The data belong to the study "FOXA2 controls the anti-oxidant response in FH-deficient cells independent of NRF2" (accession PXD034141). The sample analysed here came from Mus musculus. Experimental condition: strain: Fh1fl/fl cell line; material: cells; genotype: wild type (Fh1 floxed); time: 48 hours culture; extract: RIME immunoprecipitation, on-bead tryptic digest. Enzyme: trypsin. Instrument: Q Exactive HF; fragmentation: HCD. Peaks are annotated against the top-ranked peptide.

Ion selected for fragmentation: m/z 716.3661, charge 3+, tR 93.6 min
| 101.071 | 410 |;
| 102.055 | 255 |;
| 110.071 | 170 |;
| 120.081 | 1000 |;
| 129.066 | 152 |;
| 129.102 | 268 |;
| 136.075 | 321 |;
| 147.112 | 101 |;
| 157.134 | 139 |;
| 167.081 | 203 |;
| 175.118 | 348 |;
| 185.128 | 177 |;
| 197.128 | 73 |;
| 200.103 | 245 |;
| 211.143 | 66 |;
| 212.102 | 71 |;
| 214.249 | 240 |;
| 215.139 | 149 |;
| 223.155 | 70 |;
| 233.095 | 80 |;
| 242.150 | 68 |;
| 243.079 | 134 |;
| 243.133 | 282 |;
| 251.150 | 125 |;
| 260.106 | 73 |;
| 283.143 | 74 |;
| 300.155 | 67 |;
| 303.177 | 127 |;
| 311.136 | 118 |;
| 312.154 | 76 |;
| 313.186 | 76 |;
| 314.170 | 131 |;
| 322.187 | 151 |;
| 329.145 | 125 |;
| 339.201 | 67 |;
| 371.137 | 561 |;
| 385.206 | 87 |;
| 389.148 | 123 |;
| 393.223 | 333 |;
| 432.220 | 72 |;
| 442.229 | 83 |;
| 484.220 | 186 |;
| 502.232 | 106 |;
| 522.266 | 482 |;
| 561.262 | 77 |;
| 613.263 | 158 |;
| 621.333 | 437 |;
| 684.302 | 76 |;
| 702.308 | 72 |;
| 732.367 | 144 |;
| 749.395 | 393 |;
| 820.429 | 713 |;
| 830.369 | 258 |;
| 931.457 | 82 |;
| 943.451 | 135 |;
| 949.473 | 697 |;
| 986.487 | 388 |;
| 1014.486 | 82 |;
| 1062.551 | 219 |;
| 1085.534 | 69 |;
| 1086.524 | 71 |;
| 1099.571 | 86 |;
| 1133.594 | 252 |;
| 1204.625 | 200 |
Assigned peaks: y1+ at 175.118, y2+ at 322.187, y3+ at 393.223, y4+ at 522.266, y5+ at 621.333, y6+ at 749.395, y7+ at 820.429, y8+ at 949.473, y9+ at 1062.551, y10+ at 1133.594, y11+ at 1204.625, b3+ at 389.148, b4+ at 502.232, b6+ at 702.308, b7+ at 830.369, b8+ at 943.451, b9+ at 1014.486, b10+ at 1085.534, y6-NH3+ at 732.367, y8-H2O+ at 931.457, b2-H2O+ at 243.079, b3-H2O+ at 371.137, b4-H2O+ at 484.220, b5-H2O+ at 613.263, b6-H2O+ at 684.302, a1+ at 102.055, a2+ at 233.095, internal IA-CO at 157.134, internal IA at 185.128, internal AQ at 200.103, internal LE-CO at 215.139, internal QL at 242.150, internal LE at 243.133, internal MQ at 260.106, internal VEA at 300.155, internal EAQ-H2O at 311.136, internal AQI at 313.186, internal LEA at 314.170, internal EAQ at 329.145, internal AALE at 385.206, internal QLEA at 442.229, imm. Q at 101.071, imm. F at 120.081
Best match: EMQLEAQIAALEAQVEAFR
Confidence: 99%
Other contenders: none found
Calculated mass: 2146.0729 Da | Precursor error: +1.7 ppm | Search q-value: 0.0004 | Measured neutral mass: 2146.076 Da